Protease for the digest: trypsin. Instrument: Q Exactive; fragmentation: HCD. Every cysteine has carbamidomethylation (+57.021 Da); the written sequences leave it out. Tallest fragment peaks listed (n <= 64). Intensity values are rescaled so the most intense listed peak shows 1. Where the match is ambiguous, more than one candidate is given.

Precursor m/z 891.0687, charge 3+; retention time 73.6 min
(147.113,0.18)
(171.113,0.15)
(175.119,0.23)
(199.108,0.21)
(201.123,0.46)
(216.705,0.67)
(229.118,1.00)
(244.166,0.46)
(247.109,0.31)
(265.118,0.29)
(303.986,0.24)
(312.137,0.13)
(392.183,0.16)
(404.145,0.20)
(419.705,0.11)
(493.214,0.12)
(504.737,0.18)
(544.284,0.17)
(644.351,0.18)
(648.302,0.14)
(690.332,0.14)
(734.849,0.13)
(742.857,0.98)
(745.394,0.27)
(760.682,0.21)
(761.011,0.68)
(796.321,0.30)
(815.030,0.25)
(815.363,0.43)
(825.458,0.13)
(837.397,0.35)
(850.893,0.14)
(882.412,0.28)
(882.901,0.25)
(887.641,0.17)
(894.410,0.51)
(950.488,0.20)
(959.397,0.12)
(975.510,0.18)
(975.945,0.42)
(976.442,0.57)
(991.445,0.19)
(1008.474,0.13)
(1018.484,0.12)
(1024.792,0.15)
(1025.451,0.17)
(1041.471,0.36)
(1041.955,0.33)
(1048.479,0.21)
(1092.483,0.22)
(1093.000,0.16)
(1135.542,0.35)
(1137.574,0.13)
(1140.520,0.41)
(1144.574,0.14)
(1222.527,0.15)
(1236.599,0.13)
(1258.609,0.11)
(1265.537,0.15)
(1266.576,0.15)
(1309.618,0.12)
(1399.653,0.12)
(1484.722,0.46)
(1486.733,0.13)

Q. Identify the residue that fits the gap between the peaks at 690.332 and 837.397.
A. The distance between the peaks is 147.065, which fits the residue mass of phenylalanine (F), 147.068.

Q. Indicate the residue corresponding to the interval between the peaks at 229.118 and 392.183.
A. The interval measures 163.065 and matches tyrosine (Y), residue mass 163.063.

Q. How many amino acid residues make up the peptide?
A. The peptide has 22 residues.

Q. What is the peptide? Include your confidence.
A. VEYPTMYSTDPENGHIFNCIQR (firm, 99%)

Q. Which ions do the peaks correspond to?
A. 229.118 -> b2; 742.857 -> y12^2; 976.442 -> y16^2 iso1; 894.410 -> y15^2; 1484.722 -> y12; 201.123 -> a2; 815.363 -> y20^3 iso1; 975.945 -> y16^2; 1140.520 -> y19^2; 1041.471 -> y17^2; 837.397 -> y6; 815.030 -> y20^3; 175.119 -> y1; 760.682 -> y19^3; 950.488 -> y7; 991.445 -> b17^2; 544.284 -> y8^2; 392.183 -> b3; 1144.574 -> y9; 690.332 -> y5; 850.893 -> y14^2; 493.214 -> YPTM internal; 1258.609 -> y10